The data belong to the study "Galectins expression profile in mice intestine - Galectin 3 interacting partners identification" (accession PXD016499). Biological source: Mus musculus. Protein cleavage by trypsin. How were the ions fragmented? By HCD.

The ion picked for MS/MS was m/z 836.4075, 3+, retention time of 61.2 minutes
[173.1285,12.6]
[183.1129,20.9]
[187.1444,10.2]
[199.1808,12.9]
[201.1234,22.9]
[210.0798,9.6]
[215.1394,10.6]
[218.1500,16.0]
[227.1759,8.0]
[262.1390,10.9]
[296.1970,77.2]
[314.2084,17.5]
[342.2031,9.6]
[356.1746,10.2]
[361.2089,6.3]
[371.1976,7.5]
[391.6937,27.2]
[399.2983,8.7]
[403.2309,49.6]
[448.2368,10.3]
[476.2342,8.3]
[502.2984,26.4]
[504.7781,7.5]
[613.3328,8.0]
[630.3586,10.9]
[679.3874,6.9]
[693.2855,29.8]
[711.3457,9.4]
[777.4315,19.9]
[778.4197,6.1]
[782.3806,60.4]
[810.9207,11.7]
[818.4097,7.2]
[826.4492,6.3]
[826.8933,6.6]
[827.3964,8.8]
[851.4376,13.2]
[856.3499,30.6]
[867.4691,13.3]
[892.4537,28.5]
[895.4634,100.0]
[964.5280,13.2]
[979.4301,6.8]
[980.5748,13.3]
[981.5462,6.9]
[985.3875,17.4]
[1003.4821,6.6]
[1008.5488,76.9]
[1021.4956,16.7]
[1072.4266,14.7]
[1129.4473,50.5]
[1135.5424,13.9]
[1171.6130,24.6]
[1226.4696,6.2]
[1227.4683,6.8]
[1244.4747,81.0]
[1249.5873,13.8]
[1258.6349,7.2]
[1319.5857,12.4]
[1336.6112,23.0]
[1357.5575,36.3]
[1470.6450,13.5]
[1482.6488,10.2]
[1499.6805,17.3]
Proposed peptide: [Delta:H(2)C(2)]-TSRPENAIIYSNNEDFQVGQAK
Certainty: 0.80
Observed mass: 2506.201 Da
Marked peaks: 895.4634 is b8, 1008.5488 is b9, 782.3806 is b7, 403.2309 is y4, 892.4537 is y8, 391.6937 is b7^2+, 502.2984 is y5, 1171.6130 is b10, 1336.6112 is y12, 201.1234 is y2-NH3, 777.4315 is y7, 1499.6805 is y13, 1021.4956 is y9, 218.1500 is y2, 1135.5424 is y10, 1249.5873 is y11, 867.4691 is a8, 199.1808 is II-CO internal, 1319.5857 is y12-NH3, 630.3586 is y6, 448.2368 is b8^2+, 1482.6488 is y13-NH3, 356.1746 is b6^2+, 711.3457 is b6, 227.1759 is II internal, 613.3328 is y6-NH3, 504.7781 is b9^2+, 1258.6349 is b11